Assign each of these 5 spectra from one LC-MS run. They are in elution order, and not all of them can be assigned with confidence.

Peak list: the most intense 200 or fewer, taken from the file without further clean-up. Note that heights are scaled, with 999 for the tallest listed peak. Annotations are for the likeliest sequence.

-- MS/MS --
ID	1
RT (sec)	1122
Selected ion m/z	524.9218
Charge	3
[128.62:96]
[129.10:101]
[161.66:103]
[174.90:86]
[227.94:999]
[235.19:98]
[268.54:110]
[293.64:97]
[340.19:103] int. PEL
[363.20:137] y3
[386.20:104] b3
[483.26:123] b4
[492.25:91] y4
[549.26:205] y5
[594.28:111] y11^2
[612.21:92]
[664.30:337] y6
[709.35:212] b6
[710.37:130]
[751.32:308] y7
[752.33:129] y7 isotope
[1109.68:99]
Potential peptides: {"KEQPPELSN[Deamidated]GESTR": "confident, 99%"}

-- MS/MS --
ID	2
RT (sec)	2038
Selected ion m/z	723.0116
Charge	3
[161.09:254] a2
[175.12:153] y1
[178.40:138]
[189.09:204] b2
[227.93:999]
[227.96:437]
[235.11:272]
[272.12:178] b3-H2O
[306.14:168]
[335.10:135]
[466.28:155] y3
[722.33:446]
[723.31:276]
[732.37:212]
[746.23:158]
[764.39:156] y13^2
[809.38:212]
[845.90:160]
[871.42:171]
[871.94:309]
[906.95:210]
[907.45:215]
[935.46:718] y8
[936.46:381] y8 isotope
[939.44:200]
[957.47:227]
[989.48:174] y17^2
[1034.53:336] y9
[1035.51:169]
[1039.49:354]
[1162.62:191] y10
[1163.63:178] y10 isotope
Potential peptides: {"TSTADYAM[Oxidation]FKVGPEADKYR as its M+1 isotope": "fairly confident, 90%"}

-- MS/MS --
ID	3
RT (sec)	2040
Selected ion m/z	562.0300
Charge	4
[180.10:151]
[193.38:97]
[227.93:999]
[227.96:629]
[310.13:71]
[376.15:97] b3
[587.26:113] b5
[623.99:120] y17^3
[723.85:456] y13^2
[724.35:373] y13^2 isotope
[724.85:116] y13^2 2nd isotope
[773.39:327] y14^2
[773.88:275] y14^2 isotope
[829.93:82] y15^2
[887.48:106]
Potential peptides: {"IM[Oxidation]DPNIVGSEHYDVARGVQ[Deamidated]K": "tentative, 50%"}

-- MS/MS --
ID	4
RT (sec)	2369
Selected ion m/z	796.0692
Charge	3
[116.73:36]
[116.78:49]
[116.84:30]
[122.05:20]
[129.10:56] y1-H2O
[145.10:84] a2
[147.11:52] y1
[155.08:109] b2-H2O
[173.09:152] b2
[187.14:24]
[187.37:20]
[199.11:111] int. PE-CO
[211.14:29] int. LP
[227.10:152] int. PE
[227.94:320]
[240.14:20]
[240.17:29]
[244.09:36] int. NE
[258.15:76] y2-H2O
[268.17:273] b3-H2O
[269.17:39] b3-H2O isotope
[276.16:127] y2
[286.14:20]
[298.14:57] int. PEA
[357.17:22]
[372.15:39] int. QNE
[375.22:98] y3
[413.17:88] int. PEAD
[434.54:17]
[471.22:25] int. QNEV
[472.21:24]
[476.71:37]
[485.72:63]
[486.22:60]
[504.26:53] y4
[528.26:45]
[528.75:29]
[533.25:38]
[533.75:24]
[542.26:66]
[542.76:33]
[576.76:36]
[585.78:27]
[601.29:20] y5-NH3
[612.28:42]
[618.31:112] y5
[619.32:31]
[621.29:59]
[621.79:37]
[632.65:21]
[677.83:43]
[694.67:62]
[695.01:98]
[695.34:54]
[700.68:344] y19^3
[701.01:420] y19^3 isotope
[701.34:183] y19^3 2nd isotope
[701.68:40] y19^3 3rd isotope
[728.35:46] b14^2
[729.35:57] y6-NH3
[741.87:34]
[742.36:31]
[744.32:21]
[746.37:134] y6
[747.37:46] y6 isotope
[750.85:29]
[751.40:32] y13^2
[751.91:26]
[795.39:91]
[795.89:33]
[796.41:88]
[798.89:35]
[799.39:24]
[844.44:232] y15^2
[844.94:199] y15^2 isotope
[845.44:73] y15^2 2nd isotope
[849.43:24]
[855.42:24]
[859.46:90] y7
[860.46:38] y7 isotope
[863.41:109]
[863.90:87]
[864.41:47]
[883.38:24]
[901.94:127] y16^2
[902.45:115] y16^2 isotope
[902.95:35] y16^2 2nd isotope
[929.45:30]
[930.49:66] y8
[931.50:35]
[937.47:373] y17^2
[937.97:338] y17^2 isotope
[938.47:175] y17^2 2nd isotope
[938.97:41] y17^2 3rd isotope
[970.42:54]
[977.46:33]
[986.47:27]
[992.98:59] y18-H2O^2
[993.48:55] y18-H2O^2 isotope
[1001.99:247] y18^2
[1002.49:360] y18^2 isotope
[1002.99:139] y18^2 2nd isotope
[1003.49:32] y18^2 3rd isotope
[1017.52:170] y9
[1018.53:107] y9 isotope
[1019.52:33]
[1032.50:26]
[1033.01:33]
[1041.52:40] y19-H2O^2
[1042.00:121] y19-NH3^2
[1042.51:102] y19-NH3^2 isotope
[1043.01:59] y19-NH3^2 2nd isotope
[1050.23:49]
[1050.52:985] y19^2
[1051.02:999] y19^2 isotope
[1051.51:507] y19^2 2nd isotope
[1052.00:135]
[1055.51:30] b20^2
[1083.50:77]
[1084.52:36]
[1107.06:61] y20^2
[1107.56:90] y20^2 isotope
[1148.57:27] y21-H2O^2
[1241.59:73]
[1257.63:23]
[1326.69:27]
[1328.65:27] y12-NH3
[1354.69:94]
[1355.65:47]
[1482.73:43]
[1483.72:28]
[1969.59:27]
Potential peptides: {"ATLPEADGERQSISAIQNEVEK as its M+1 isotope": "confident, 99%"}

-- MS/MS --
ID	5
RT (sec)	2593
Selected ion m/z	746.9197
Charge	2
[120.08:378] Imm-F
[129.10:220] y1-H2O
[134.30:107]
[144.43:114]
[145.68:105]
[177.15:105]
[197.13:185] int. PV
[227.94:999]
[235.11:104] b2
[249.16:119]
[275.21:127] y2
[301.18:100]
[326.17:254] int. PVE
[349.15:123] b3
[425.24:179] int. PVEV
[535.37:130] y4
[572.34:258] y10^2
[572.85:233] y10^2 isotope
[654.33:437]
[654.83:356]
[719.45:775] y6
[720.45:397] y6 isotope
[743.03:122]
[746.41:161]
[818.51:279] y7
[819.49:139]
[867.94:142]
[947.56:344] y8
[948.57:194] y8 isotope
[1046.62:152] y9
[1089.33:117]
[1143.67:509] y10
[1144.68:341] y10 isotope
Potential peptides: {"FSNPVEVPSFLKK as its M+1 isotope": "confident, 99%"}

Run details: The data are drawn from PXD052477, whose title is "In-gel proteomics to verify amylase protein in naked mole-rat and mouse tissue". Organisms in this study: Mus musculus and Heterocephalus glaber. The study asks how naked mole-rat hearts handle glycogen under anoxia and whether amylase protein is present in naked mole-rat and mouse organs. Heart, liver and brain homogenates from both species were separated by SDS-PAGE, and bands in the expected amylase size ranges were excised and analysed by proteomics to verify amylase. Sample details: extract: in-gel tryptic digest. Peptides were produced with trypsin as the protease. The measurements used Orbitrap Exploris 480 as the mass spectrometer and HCD for fragmentation.